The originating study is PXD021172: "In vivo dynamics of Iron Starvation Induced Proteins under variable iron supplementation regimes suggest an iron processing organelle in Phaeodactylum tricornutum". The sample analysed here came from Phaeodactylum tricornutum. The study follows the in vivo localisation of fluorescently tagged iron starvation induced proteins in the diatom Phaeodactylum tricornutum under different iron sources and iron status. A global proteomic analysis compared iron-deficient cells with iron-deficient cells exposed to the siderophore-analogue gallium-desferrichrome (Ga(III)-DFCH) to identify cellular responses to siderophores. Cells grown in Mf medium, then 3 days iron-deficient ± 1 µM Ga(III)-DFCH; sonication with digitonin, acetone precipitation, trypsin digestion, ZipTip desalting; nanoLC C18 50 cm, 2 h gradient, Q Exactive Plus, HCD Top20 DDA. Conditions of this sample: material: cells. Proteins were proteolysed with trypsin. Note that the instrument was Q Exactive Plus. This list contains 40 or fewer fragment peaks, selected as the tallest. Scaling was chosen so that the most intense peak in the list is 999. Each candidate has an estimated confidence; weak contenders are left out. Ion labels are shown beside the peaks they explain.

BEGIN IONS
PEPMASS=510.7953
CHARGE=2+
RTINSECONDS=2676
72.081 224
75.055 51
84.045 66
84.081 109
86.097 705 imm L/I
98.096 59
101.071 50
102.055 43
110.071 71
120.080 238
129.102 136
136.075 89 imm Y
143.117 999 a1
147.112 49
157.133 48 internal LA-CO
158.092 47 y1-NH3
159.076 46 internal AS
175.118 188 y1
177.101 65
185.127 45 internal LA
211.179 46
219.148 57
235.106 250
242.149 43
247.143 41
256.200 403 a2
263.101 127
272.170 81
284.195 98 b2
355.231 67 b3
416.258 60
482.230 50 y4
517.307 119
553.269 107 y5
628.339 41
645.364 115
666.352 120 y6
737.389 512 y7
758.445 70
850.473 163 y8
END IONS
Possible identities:
1. [+57.0215]-ILALASGYR (high)
PTMs: carbamidomethylation on the N-terminus
Molecular formula: C46H77N13O13
Explained intensity: 63%
Protein's organism: Phaeodactylum tricornutum
Neutral mass: 1019.576 Da
Order taken from the database: S6-Y8